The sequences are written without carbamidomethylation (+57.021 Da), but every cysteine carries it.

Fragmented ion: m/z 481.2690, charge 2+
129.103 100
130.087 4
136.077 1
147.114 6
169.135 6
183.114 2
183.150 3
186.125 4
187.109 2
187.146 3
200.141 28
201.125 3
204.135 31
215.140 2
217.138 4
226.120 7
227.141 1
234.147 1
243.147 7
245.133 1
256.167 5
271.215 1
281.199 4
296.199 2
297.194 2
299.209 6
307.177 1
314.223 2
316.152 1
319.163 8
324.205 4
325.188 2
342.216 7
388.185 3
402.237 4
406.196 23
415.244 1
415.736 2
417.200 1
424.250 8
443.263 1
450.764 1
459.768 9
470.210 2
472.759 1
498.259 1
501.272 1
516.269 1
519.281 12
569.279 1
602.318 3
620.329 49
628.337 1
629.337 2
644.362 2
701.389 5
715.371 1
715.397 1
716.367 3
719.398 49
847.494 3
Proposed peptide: (+43.01)-AKVTISDGK, 90%
Mods: carbamylation on the N-terminus
Chemical formula: C40H72N12O15
Theoretical neutral mass: 960.5240 Da
Precursor mass error: -0.6 ppm
Explained intensity: 78%
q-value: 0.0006
Stretches of unproven order: none
Annotation:
129.103: y1-H2O+
719.398: y7+
620.329: y6+
204.135: y2+
406.196: y4+
519.281: y5+
319.163: y3+
424.250: y8++
342.216: b3+
226.120: b2-NH3+
243.147: b2+
147.114: y1+
701.389: y7-H2O+
186.125: y2-H2O+
130.087: y1-NH3+
324.205: b3-H2O+
388.185: y4-H2O+
602.318: y6-H2O+
201.125: int. VT
187.146: int. TI-CO
847.494: y8+
215.140: int. TI
183.114: int. VT-H2O
415.736: y8-NH3++
325.188: b3-NH3+
187.109: y2-NH3+
314.223: a3+
417.200: int. TISD
443.263: b4+
472.759: parent-NH3++
501.272: y5-H2O+
415.244: y8-H2O++
316.152: int. ISD

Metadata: Proteolysis was carried out with trypsin. Tandem mass spectra were obtained on Orbitrap Exploris 480 by means of HCD fragmentation.